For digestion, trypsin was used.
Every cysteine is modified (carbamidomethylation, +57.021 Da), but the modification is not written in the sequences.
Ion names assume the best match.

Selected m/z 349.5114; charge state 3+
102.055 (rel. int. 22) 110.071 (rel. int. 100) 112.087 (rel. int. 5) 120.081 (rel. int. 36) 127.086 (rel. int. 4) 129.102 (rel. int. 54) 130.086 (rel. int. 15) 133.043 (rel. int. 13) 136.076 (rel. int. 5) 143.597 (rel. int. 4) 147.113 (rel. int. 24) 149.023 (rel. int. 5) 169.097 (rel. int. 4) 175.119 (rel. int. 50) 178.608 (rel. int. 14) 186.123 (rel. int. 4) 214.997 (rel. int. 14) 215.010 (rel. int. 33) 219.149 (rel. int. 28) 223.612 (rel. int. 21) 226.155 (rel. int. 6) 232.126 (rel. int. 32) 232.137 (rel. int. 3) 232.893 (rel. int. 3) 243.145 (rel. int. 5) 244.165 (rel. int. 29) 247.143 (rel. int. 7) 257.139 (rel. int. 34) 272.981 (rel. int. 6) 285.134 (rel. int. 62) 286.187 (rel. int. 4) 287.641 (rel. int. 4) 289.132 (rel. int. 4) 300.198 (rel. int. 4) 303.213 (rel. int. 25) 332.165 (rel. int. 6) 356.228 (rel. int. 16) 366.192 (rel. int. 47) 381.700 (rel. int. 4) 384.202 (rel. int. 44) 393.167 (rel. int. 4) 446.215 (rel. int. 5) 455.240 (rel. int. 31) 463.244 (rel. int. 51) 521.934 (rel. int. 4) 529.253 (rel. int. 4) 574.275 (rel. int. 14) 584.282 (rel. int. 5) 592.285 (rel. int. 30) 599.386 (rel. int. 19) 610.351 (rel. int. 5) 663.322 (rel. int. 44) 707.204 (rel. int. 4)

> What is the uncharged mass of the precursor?
With 1.00728 as the proton mass, (m/z − 1.00728) × 3 = 1045.512 Da.

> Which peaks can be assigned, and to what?
mz,ion
175.12,y1 +R
303.21,y2 +K
463.24,y3 +C
232.13,y3++
592.29,y4 +E
663.32,y5 +A
332.17,y5++
381.70,y6++ +V
285.13,b2 +HF
384.20,b3 +V
455.24,b4 +A
584.28,b5 +E
286.19,y2-NH3
143.60,y2-NH3++
446.22,y3-NH3
223.61,y3-NH3++
574.28,y4-H2O
287.64,y4-H2O++
366.19,b3-H2O
257.14,a2
219.15,internal FV-CO
247.14,internal FV
289.13,internal CK
102.06,immonium E
110.07,immonium H
112.09,immonium R-NH3
120.08,immonium F
133.04,immonium C(cam)

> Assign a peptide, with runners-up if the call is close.
- HFVAECKR (confidence 0.99)

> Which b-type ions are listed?
b2, b3, b4 and b5.

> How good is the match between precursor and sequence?
theoretical_mz=349.5115; error=-0.3 ppm.

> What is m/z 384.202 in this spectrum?
Identity of m/z 384.202: b3 - the first 3 residues (HFV), charge 1+.